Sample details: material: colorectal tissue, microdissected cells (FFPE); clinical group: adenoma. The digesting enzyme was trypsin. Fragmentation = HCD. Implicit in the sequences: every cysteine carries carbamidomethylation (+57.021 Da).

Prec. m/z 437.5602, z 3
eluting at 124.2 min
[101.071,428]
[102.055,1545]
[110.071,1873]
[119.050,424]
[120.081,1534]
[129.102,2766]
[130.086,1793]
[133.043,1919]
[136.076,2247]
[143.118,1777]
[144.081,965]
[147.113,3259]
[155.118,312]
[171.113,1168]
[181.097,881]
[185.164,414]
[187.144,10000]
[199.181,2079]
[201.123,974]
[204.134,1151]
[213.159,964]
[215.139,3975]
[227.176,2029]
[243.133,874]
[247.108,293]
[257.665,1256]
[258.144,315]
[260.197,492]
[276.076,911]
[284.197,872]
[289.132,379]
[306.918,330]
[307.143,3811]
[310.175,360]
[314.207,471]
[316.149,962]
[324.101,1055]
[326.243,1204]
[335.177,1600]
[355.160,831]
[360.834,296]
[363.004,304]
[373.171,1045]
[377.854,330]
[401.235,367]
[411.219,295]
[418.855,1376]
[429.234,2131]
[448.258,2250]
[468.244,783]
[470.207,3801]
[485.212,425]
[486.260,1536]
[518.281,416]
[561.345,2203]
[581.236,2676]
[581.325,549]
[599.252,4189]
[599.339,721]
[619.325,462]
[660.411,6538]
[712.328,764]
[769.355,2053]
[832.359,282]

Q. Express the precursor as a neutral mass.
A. The value is 1309.659 Da, the product of (m/z − 1.00728) and 3.

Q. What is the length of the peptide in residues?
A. It contains 11 residues.

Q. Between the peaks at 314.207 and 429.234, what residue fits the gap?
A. The spacing of 115.027 matches aspartate (D), whose residue mass is 115.027.

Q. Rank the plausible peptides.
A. ILSDIGLEYCK
P(correct): 99%

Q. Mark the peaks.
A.
* 147.113 = y1
* 307.143 = y2
* 470.207 = y3
* 599.252 = y4
* 712.328 = y5
* 769.355 = y6
* 227.176 = b2
* 314.207 = b3
* 429.234 = b4
* 599.339 = b6
* 129.102 = y1-H2O
* 130.086 = y1-NH3
* 289.132 = y2-H2O
* 581.236 = y4-H2O
* 581.325 = b6-H2O
* 199.181 = a2
* 284.197 = internal IGL
* 316.149 = internal LSD
* 373.171 = internal SDIG
* 102.055 = Imm-E
* 133.043 = Imm-C(cam)
* 136.076 = Imm-Y

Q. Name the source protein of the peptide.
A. Activity-dependent neuroprotector homeobox protein (ADNP, Q9H2P0), residues 22 to 32.

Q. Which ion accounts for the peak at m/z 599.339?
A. It is b6 at m/z 599.339: the first 6 residues (ILSDIG), charge 1+.

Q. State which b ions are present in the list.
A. b2, b3, b4 and b6.

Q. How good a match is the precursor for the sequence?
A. Calculation gives m/z 437.5602, hence an error of 0.0 ppm.